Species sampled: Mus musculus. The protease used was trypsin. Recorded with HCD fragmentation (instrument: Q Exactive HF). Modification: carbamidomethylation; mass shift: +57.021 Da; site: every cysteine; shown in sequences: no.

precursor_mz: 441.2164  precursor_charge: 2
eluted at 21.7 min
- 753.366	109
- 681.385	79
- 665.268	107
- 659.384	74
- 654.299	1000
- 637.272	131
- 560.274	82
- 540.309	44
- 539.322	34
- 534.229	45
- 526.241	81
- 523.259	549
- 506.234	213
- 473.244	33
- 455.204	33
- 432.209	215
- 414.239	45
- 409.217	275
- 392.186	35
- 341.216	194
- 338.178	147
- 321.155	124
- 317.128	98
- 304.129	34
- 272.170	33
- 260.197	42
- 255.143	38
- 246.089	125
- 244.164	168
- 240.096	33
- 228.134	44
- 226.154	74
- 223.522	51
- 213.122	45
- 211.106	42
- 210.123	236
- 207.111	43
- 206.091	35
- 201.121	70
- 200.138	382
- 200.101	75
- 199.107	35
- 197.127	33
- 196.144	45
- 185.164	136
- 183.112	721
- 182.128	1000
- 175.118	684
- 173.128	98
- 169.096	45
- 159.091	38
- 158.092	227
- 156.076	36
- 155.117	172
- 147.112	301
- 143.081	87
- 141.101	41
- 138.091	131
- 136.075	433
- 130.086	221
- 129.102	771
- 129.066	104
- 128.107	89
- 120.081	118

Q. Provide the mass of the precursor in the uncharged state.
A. 880.418 Da. Working: subtract the proton mass 1.00728 from the m/z, then multiply by 2.

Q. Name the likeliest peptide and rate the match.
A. QVMNAYR
Reliability: 0.99

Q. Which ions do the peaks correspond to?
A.
136.075	immonium Y
158.092	y1-NH3
175.118	y1
200.138	a2
210.123	b2-H2O
211.106	b2-NH3
228.134	b2
246.089	int. MN
317.128	int. MNA
321.155	y2-NH3
338.178	y2
392.186	y3-NH3
409.217	y3
432.209	precursor-H2O++
455.204	b4-H2O
506.234	y4-NH3
523.259	y4
526.241	b5-H2O
637.272	y5-NH3
654.299	y5
753.366	y6